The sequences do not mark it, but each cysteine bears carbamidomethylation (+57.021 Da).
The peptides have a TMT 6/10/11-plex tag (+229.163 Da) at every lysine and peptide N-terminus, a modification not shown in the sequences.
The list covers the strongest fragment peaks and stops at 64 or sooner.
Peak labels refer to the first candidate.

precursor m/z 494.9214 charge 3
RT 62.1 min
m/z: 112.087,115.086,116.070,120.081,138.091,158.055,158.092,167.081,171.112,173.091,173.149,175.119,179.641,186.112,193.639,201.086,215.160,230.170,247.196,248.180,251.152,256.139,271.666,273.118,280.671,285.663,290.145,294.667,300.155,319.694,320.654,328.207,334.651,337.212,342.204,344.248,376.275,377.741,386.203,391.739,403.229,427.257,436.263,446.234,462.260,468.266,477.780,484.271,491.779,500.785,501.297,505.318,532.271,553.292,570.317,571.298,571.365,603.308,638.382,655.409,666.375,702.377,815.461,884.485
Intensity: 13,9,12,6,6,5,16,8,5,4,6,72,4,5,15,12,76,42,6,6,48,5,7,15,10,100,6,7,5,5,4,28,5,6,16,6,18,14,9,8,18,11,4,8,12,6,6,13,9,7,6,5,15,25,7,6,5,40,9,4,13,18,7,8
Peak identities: imm(R-NH3) (112.087), y1-NH3 (158.092), internal-VA (171.112), internal-AE-CO (173.091), y1 (175.119), b1(2+) (193.639), internal-AE (201.086), intact tag (230.170), b2(2+) (251.152), y2-NH3 (273.118), b3-H3PO4(2+) (285.663), y2 (290.145), internal-VAE (300.155), b3(2+) (334.651), b4-H3PO4(2+) (342.204), y3-NH3 (386.203), b5-H3PO4(2+) (391.739), y3 (403.229), b6-H3PO4(2+) (427.257), parent-H3PO4(3+) (462.260), b2-NH3 (484.271), b7-H3PO4(2+) (491.779), b2 (501.297), y4 (532.271), b3-H3PO4 (570.317), y5 (603.308), y6 (702.377), y7 (815.461), y8-H3PO4 (884.485)
Candidate peptides: {"RDS(ph)IVAELDR": "firm, 99%"}
Modifications: phosphorylation on S3 | Molecular formula: C56[13C]4H105N17[15N]O23P | Monoisotopic mass: 1481.7442 Da | Share of listed intensity explained: 61% | Bonds covered: 9 of 9 | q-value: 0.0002 | Measured neutral mass: 1481.742 Da | Order not fixed by the main ion series: none

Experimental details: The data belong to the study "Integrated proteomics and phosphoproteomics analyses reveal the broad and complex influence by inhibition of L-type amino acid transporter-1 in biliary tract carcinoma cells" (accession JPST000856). Taxon: Homo sapiens. Sample conditions: strain: HuCCT1; material: biliary tract cancer cells; extract: IMAC phosphopeptide enrichment. The peptides result from digestion with trypsin. Measured on Q Exactive.